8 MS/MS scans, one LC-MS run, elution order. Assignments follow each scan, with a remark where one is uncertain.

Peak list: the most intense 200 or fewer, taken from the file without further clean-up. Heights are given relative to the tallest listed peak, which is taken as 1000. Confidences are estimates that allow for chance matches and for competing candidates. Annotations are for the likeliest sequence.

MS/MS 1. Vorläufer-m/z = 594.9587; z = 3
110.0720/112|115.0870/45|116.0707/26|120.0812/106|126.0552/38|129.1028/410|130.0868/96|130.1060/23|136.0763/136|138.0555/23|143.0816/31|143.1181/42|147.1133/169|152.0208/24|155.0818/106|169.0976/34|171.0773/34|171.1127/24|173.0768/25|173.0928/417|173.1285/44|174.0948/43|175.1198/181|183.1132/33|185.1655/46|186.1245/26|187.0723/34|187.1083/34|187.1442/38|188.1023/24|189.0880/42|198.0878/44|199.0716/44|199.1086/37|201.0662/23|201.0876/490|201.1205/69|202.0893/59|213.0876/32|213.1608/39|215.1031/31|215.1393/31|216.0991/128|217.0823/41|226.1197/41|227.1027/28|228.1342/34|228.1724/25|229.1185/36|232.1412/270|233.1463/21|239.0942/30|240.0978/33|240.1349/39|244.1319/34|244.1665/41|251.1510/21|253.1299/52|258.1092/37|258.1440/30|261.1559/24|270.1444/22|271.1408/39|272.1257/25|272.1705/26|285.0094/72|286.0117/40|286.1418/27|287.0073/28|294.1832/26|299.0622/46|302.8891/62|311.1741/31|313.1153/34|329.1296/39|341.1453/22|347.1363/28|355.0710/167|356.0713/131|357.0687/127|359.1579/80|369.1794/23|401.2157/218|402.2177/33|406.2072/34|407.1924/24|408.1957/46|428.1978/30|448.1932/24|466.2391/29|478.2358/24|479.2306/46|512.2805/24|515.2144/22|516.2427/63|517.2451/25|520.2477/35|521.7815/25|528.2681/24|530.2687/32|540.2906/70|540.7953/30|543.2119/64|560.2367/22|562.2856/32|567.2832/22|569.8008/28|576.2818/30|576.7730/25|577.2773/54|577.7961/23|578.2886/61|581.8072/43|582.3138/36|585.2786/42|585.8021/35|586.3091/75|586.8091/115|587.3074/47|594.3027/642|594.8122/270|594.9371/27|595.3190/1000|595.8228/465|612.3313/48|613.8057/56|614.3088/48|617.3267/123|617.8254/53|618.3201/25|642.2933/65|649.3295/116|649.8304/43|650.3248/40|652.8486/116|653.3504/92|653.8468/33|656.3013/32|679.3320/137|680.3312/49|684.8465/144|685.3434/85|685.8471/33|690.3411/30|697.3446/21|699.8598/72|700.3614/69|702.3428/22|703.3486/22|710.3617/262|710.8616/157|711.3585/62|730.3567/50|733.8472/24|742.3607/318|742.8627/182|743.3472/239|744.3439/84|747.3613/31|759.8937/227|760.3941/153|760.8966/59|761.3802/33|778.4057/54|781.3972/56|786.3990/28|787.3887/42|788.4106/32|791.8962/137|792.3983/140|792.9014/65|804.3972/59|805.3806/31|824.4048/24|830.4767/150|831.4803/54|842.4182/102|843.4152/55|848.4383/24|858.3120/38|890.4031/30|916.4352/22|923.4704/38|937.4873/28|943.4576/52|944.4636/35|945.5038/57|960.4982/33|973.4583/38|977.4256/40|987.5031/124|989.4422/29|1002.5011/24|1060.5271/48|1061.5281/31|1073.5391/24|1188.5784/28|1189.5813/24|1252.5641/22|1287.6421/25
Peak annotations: 201.0876 b2 | 173.0928 a2 | 742.3607 y14(2+) | 232.1412 y2 | 710.3617 y14-64(2+) | 759.8937 y15-64(2+) | 742.8627 y14(2+) 13C | 175.1198 y1 | 710.8616 y14-64(2+) 13C | 760.3941 y15-64(2+) 13C | 684.8465 y13(2+) | 792.3983 y15(2+) 13C | 791.8962 y15(2+) | 617.3267 y12-64(2+) | 652.8486 y13-64(2+) | 649.3295 y12(2+) | 110.0720 immonium H | 653.3504 y13-64(2+) 13C | 685.3434 y13(2+) 13C | 540.2906 y10(2+) | 792.9014 y15(2+) 13C2 | 711.3585 y14-64(2+) 13C2 | 202.0893 b2 13C | 760.8966 y15-64(2+) 13C2 | 781.3972 y7 | 613.8057 y11(2+) | 617.8254 y12-64(2+) 13C | 614.3088 y11(2+) 13C | 581.8072 y11-64(2+) | 174.0948 a2 13C | 649.8304 y12(2+) 13C | 258.1092 internal DAA | 582.3138 y11-64(2+) 13C | 653.8468 y13-64(2+) 13C2 | 685.8471 y13(2+) 13C2 | 540.7953 y10(2+) 13C | 286.1418 internal VDA | 733.8472 y14-17(2+) | 528.2681 y15(3+) | 233.1463 y2 13C
Interpretation: AEVDAAM(+15.99)AARPHSIDGR
Posterior probability: 99%
Elemental formula: C72H119N25O26S
Theoretical neutral mass: 1781.8479 Da
Precursor neutral mass: 1781.854 Da

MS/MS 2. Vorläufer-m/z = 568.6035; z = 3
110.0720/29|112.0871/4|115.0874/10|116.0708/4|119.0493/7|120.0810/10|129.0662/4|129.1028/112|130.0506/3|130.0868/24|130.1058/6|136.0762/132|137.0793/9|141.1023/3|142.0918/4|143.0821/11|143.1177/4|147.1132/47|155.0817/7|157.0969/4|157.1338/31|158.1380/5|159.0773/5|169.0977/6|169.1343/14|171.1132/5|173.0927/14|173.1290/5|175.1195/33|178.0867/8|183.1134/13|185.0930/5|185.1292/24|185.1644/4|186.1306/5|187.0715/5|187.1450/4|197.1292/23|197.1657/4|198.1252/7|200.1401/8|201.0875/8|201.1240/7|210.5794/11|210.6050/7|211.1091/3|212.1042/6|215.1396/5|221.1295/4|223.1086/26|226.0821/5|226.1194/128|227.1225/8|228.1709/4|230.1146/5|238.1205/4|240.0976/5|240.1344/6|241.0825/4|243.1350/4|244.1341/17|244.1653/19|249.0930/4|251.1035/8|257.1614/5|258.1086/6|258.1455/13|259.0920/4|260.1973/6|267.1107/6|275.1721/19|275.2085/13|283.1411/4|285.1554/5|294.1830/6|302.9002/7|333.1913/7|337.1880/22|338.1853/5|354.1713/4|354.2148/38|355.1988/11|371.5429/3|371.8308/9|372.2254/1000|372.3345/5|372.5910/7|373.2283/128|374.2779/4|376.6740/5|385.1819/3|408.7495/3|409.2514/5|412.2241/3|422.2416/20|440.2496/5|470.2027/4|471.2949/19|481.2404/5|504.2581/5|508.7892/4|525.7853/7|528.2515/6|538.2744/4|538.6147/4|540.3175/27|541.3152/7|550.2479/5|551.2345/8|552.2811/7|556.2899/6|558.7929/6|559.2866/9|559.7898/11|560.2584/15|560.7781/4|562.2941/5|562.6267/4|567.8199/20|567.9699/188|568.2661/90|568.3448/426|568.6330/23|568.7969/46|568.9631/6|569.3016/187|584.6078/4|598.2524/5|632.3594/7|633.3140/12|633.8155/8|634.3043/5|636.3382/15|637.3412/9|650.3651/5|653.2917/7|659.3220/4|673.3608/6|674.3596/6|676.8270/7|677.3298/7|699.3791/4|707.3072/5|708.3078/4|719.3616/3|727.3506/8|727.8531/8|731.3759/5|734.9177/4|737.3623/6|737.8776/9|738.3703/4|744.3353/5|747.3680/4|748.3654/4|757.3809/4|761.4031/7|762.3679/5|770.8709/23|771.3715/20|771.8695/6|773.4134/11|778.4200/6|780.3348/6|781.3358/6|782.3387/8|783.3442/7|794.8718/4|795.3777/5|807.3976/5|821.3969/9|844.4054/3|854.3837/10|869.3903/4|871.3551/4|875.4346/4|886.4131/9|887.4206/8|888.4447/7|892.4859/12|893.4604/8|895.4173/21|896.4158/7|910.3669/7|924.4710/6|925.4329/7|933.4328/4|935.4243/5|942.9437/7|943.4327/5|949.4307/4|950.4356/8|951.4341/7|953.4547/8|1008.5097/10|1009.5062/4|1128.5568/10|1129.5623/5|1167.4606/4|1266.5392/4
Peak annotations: 136.0762 immonium Y | 129.1028 y1-18 | 147.1132 y1 | 110.0720 immonium H | 223.1086 a2 | 130.0868 y1-17 | 770.8709 y13(2+) | 771.3715 y13(2+) 13C | 275.2085 y2 | 633.3140 y10(2+) | 1128.5568 y9 | 120.0810 immonium F | 137.0793 immonium Y 13C | 727.3506 y12(2+) | 727.8531 y12(2+) 13C | 633.8155 y10(2+) 13C | 251.1035 b2 | 677.3298 y11(2+) 13C | 632.3594 y5 | 676.8270 y11(2+) | 761.4031 y6 | 130.1058 y1-18 13C | 924.4710 y7 | 771.8695 y13(2+) 13C2 | 780.3348 b7 | 1129.5623 y9 13C | 762.3679 y13-17(2+) | 374.2779 y3
Interpretation: YSTSHGFYEEEVKK
Posterior probability: 90%
Elemental formula: C77H110N18O26
Theoretical neutral mass: 1702.7839 Da
Precursor neutral mass: 1702.789 Da

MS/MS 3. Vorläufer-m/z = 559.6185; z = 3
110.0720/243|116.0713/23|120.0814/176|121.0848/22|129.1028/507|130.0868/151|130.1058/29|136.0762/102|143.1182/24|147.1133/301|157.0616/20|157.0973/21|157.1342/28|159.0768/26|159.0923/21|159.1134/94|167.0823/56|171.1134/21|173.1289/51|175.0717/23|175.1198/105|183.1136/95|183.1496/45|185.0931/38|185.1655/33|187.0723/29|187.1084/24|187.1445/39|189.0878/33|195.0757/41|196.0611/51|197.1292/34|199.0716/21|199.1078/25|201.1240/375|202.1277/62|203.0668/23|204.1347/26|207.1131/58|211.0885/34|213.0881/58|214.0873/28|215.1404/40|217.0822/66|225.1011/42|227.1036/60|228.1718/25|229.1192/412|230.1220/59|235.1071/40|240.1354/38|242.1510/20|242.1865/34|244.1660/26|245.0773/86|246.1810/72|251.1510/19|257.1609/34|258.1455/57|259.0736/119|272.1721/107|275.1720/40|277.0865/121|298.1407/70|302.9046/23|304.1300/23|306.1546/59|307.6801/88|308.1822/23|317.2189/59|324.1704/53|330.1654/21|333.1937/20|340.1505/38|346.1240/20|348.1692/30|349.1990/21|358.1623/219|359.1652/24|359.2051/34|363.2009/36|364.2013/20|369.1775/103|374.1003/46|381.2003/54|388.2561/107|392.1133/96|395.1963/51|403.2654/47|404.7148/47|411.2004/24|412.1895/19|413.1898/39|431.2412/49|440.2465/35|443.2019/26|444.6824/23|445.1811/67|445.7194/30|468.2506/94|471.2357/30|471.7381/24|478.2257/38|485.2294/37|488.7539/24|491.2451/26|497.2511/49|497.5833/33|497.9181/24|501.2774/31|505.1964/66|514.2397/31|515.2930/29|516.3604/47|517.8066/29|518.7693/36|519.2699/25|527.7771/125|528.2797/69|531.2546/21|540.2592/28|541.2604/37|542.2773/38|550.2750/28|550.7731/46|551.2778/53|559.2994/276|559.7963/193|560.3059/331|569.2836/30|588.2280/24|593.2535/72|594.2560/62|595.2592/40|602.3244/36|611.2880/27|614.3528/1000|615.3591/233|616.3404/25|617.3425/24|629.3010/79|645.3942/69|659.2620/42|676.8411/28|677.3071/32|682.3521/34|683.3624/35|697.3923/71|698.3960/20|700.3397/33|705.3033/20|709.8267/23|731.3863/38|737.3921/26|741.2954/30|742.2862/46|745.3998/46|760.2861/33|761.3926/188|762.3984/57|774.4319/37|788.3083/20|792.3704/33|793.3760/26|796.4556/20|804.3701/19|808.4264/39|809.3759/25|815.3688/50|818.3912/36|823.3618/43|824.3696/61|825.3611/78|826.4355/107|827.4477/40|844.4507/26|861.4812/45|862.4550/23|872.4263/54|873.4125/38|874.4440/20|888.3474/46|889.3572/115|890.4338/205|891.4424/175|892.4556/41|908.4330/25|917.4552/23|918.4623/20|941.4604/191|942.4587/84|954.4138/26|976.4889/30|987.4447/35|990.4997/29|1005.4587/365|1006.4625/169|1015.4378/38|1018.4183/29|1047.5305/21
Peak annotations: 129.1028 y1-18 | 147.1133 y1 | 110.0720 immonium H | 120.0814 immonium F | 130.0868 y1-17 | 159.1134 a2 | 629.3010 b6 | 645.3942 y5 | 306.1546 b3-18 | 258.1455 y2-17 | 324.1704 b3 | 551.2778 y10-17(2+) | 815.3688 b8 | 431.2412 y7(2+) | 497.2511 y13(3+) | 516.3604 y4 | 403.2654 y3 | 550.7731 y10-18(2+) | 861.4812 y7 | 275.1720 y2 | 541.2604 b5-18 13C | 774.4319 y6 | 257.1609 y2-18 | 700.3397 b7 | 497.5833 y13(3+) 13C | 976.4889 y8 | 130.1058 y1-18 13C | 676.8411 y12(2+) | 540.2592 b5-18 | 611.2880 b6-18 | 844.4507 y7-17 | 411.2004 b4 | 187.1084 b2 | 488.7539 y8(2+) | 497.9181 y13(3+) 13C2 | 121.0848 immonium F 13C | 1047.5305 y9
Interpretation: SVHSFAADSEELKQK picked at isotope +1
Posterior probability: 99%
Elemental formula: C72H114N20O26
Theoretical neutral mass: 1674.8213 Da
Precursor neutral mass: 1675.834 Da (M+1 peak)

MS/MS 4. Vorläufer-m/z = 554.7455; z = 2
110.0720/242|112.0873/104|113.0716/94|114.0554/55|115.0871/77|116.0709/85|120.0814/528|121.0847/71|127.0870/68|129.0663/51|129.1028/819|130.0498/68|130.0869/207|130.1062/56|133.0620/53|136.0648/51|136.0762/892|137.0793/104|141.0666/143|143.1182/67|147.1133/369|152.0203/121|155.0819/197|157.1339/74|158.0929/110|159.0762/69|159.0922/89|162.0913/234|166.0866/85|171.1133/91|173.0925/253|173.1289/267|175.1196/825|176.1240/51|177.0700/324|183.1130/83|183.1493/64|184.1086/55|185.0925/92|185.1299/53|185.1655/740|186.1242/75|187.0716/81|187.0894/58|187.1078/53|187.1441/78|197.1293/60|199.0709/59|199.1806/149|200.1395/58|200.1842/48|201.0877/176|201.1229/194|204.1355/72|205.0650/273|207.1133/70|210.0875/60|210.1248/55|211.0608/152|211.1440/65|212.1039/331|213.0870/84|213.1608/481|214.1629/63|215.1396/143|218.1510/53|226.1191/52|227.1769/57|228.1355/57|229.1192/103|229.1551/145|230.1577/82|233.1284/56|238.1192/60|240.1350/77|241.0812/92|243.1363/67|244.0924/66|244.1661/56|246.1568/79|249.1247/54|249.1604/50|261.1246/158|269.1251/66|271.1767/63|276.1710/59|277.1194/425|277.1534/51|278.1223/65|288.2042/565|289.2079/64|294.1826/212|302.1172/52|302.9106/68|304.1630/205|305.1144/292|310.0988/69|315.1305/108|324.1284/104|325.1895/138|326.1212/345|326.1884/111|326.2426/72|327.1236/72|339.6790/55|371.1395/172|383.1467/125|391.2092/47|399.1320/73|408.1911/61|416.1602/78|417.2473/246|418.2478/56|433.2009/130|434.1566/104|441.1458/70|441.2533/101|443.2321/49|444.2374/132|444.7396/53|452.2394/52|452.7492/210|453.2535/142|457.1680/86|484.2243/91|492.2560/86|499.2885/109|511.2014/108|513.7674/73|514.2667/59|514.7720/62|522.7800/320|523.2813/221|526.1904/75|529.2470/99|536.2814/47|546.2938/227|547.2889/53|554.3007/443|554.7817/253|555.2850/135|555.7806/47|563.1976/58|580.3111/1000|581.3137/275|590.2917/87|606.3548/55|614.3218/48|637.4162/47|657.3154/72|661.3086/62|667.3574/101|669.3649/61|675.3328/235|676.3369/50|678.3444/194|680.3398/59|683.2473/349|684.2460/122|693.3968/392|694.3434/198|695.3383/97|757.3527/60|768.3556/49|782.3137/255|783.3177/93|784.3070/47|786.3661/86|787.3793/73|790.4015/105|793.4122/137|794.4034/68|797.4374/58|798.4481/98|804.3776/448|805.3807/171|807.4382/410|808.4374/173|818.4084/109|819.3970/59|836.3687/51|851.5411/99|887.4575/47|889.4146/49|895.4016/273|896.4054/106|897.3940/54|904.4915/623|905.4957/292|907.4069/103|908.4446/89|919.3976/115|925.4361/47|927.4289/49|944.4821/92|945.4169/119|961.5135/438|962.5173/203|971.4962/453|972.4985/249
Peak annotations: 136.0762 immonium Y | 175.1196 y1 | 804.3776 y6 | 277.1194 a2 | 305.1144 b2 | 675.3328 y5 | 162.0913 a1 | 546.2938 y4 | 304.1630 y2 | 805.3807 y6 13C | 433.2009 y3 | 919.3976 y7 | 158.0929 y1-17 | 434.1566 b3 | 112.0873 immonium R-17 | 137.0793 immonium Y 13C | 786.3661 y6-18 | 278.1223 a2 13C | 563.1976 b4 | 176.1240 y1 13C | 676.3369 y5 13C
Interpretation: (+26.02)-YDEELEER
Posterior probability: 80%
Precursor neutral mass: 1107.476 Da

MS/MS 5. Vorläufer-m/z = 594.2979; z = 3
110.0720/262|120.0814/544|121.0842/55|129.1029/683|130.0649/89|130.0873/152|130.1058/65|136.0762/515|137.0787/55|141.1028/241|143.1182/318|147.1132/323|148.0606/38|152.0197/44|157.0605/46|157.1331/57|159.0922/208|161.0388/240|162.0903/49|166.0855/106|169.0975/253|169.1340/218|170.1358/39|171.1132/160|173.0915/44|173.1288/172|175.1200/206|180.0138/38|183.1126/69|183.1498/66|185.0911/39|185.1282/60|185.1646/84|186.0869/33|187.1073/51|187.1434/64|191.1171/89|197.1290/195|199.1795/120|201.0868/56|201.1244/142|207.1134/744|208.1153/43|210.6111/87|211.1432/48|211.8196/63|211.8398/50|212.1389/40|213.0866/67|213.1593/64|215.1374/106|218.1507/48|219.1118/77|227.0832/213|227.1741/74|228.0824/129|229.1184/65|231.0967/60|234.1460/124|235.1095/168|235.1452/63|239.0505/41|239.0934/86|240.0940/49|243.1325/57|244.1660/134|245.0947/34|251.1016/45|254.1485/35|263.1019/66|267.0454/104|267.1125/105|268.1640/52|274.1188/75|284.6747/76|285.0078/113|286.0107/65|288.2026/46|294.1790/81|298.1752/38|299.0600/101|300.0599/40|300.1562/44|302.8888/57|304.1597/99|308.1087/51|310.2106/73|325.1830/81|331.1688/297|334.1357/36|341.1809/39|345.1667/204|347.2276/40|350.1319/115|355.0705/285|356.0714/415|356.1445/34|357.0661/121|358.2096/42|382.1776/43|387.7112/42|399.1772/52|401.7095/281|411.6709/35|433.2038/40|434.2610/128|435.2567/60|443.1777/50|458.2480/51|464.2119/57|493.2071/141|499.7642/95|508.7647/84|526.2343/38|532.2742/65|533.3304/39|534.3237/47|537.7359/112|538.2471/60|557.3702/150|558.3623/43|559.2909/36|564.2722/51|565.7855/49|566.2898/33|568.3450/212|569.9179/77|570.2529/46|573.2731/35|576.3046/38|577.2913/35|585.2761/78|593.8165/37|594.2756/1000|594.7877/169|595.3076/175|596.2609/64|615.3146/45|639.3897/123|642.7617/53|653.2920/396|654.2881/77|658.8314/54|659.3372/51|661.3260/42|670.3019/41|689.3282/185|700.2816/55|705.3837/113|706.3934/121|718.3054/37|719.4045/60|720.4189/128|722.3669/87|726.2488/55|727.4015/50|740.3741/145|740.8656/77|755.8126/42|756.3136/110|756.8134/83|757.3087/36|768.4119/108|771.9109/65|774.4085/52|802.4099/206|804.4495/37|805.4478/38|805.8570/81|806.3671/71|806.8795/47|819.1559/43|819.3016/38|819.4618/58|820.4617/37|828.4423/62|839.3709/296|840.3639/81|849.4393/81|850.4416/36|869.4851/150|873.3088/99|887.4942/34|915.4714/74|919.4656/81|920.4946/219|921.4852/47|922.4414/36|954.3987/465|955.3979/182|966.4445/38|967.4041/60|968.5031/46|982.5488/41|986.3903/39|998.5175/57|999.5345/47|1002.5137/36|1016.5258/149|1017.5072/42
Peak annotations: 129.1029 y1-18 | 136.0762 immonium Y | 147.1132 y1 | 143.1182 a2 | 171.1132 b2 | 130.0873 y1-17 | 1016.5258 y9 | 740.3741 y13(2+) | 234.1460 y2 | 499.7642 y9-18(2+) | 508.7647 y9(2+) | 919.4656 y8 | 130.1058 y1-18 13C | 998.5175 y9-18 | 137.0787 immonium Y 13C | 658.8314 y12(2+) | 659.3372 y12(2+) 13C | 565.7855 y10(2+) | 615.3146 y11(2+) | 347.2276 y3 | 805.4478 y7 13C | 804.4495 y7 | 577.2913 y5 | 566.2898 y10(2+) 13C
Interpretation: GLMYSVNPN(+0.98)KVDDLSK
Posterior probability: 50%
Precursor neutral mass: 1779.872 Da

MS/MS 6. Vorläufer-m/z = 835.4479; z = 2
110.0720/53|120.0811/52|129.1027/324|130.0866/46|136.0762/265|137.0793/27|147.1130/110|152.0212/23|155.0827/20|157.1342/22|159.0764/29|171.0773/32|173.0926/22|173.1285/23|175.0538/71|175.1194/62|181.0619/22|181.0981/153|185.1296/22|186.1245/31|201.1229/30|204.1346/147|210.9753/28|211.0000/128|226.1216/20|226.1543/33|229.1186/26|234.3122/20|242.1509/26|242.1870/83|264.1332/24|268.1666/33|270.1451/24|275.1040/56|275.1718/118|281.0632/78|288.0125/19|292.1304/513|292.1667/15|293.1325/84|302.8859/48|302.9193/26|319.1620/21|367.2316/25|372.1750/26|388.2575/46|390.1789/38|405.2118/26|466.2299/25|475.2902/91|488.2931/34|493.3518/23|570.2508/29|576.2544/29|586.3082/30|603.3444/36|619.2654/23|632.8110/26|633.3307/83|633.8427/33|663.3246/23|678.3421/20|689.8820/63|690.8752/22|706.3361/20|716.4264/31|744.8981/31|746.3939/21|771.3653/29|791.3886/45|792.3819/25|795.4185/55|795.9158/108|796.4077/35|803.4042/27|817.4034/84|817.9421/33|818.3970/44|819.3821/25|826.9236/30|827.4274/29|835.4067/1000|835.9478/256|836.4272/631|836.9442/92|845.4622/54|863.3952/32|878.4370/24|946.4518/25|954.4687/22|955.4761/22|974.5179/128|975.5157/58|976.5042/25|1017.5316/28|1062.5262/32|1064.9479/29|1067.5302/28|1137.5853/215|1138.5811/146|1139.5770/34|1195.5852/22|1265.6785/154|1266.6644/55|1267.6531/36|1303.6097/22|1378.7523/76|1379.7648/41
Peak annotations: 292.1304 b2 | 129.1027 y1-18 | 136.0762 immonium Y | 1137.5853 y10 | 1265.6785 y11 | 204.1346 y2 | 1138.5811 y10 13C | 974.5179 y9 | 275.1718 y3 | 147.1130 y1 | 475.2902 y5 | 293.1325 b2 13C | 242.1870 internal IK | 633.3307 y11(2+) | 1378.7523 y12 | 689.8820 y12(2+) | 975.5157 y9 13C | 275.1040 b2-17 | 845.4622 y8 | 130.0866 y1-17 | 388.2575 y4 | 1379.7648 y12 13C | 603.3444 y6 | 1139.5770 y10 13C2 | 744.8981 y13-18(2+) | 716.4264 y7 | 186.1245 y2-18 | 826.9236 parent-17(2+) | 586.3082 y6-17 | 201.1229 internal SL | 827.4274 parent-17(2+) 13C | 1067.5302 b8 | 137.0793 immonium Y 13C | 405.2118 b3 | 242.1509 internal QI | 632.8110 b10-18(2+) | 372.1750 internal EEL | 264.1332 a2 | 173.1285 internal SL-28 | 157.1342 internal LA-28 | 185.1296 internal LA | 955.4761 b7 13C | 1195.5852 b9 | 954.4687 b7 | 292.1667 internal KY
Interpretation: YQIKYEELQSLAGK
Posterior probability: 99%
Elemental formula: C76H120N18O24
Theoretical neutral mass: 1668.8723 Da
Precursor neutral mass: 1668.881 Da

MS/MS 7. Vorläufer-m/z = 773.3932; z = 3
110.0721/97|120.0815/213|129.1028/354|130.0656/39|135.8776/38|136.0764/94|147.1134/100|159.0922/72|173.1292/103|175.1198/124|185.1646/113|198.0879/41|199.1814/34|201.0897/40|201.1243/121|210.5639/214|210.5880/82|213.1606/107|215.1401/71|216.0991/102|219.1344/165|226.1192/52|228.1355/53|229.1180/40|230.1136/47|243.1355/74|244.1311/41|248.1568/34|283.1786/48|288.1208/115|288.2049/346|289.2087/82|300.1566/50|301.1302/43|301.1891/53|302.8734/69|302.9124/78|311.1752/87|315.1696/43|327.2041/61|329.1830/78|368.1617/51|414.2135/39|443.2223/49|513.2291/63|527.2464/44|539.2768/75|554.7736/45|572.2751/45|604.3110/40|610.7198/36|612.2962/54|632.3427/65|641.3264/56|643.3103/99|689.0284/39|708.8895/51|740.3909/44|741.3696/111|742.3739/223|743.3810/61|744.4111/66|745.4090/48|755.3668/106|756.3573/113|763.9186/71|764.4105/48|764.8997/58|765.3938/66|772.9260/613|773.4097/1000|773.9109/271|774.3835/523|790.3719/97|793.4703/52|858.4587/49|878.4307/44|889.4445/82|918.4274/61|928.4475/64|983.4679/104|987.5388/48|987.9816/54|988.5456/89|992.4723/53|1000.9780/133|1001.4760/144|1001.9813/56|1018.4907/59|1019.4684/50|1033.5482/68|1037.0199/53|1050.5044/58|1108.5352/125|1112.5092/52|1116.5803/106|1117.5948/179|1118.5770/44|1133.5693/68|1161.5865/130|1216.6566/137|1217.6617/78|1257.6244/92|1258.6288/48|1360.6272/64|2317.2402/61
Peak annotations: 742.3739 b7 | 120.0815 immonium F | 219.1344 y2 | 1001.4760 b18(2+) 13C | 1000.9780 b18(2+) | 201.1243 y2-18 | 643.3103 b6 | 889.4445 b8 | 928.4475 b17-17(2+) | 1360.6272 b12 | 743.3810 b7 13C | 1018.4907 b9 | 1050.5044 b19(2+) | 1001.9813 b18(2+) 13C2 | 992.4723 b18-17(2+) | 443.2223 b4 | 572.2751 b5 | 315.1696 b3
Interpretation: ADKQEAVFENLDKPGETQVIS
Posterior probability: 99%
Elemental formula: C100H160N26O37
Theoretical neutral mass: 2317.1438 Da
Precursor neutral mass: 2317.158 Da

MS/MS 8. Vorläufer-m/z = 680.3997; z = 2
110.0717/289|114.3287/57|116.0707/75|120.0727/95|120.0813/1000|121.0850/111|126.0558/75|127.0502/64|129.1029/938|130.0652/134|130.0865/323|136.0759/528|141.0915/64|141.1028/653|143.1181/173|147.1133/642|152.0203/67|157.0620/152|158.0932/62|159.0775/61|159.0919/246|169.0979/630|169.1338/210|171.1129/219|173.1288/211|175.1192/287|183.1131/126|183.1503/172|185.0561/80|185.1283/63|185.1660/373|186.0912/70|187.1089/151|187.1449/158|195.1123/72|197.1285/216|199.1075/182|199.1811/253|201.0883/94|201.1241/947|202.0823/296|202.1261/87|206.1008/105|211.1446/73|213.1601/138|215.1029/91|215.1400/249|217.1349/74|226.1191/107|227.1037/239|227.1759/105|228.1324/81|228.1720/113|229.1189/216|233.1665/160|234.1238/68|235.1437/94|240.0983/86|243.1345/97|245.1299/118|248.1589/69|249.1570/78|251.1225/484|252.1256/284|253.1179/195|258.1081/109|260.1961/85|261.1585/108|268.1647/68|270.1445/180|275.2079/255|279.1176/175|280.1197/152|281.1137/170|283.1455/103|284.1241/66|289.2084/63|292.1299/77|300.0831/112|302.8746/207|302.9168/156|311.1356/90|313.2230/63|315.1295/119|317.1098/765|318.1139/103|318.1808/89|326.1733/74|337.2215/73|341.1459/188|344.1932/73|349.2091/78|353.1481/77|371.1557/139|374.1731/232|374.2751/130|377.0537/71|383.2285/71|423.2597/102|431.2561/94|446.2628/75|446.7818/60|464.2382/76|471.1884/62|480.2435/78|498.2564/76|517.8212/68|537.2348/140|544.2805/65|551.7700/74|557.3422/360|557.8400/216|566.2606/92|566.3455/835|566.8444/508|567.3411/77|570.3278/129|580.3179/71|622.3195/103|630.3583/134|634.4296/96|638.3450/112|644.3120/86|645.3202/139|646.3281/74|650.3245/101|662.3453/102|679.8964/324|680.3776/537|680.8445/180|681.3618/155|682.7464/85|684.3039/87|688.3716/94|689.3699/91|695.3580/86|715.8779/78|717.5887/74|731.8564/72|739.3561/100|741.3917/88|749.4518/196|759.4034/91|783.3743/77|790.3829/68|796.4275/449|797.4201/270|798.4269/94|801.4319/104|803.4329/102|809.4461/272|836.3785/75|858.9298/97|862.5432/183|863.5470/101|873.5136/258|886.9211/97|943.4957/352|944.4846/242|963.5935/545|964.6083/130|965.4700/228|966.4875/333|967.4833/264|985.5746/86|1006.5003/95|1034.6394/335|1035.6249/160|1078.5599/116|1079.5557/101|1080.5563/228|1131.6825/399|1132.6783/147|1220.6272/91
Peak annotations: 120.0813 immonium F | 201.1241 a2 | 129.1029 y1-18 | 566.3455 y10(2+) | 147.1133 y1 | 963.5935 y8 | 566.8444 y10(2+) 13C | 1131.6825 y10 | 557.3422 y10-18(2+) | 1034.6394 y9 | 130.0865 y1-17 | 275.2079 y2 | 557.8400 y10-18(2+) 13C | 229.1189 b2 | 749.4518 y6 | 862.5432 y7 | 270.1445 internal PAT | 1132.6783 y10 13C | 374.2751 y3 | 121.0850 immonium F 13C | 423.2597 y7-17(2+) | 863.5470 y7 13C | 634.4296 y5 | 202.1261 a2 13C | 480.2435 b5-18 | 567.3411 y10(2+) 13C2 | 498.2564 b5 | 326.1733 b3 | 383.2285 internal LPAT | 517.8212 y9(2+)
Interpretation: DLPATIDFIVKK
Posterior probability: 99%
Elemental formula: C64H106N14O18
Theoretical neutral mass: 1358.7810 Da
Precursor neutral mass: 1358.785 Da

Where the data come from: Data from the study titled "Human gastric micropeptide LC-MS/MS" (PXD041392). Origin (species): Homo sapiens. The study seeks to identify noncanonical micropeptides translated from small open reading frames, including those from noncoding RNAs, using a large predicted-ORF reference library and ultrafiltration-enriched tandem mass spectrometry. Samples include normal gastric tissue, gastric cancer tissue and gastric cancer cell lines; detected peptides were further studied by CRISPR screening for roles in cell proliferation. Protease: trypsin. The measurements used Orbitrap Fusion Lumos as the mass spectrometer and HCD for fragmentation.